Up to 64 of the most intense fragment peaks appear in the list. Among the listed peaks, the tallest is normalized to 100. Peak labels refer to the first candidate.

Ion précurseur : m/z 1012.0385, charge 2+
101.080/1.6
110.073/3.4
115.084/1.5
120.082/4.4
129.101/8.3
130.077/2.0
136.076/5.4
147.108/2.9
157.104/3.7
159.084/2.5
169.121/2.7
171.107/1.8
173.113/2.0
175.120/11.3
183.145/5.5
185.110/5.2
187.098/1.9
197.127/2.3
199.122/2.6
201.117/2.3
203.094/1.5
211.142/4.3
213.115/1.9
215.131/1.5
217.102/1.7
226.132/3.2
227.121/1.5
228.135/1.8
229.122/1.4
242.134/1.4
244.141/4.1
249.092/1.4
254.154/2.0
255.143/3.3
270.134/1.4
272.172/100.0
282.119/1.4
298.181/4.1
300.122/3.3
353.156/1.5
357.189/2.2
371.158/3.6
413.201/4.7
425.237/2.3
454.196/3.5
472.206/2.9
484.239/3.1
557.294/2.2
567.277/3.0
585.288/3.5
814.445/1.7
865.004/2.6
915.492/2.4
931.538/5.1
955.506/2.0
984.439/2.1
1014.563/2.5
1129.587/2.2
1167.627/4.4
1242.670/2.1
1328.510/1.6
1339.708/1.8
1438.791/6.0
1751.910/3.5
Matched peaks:
- 175.120: y1 +R
- 272.172: y2 +P
- 814.445: y7
- 915.492: y8 +T
- 1014.563: y9 +V
- 1129.587: y10 +D
- 1242.670: y11 +L
- 1438.791: y13 +PV
- 955.506: y18(2+)
- 211.142: b2 +LP
- 298.181: b3 +S
- 413.201: b4 +D
- 484.239: b5 +A
- 585.288: b6 +T
- 1751.910: b17
- 255.143: y2-17
- 567.277: b6-18
- 557.294: a6
- 197.127: int(PV)
- 300.122: int(PSD)
- 371.158: int(PSDA)
- 472.206: int(PSDAT)
Sequence: LPSDATPVLDVTGKELDPR (confidence 99%)
Elemental formula: C88H147N23O31 | Precursor mass error: -0.4 ppm | Explained intensity: 61% | Backbone bonds with an ion: 13 of 18

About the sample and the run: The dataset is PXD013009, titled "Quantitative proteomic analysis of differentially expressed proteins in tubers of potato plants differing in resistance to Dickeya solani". Origin (species): Solanum tuberosum. The sample: material: tuber tissue. The peptides result from digestion with trypsin. The instrument was Q Exactive.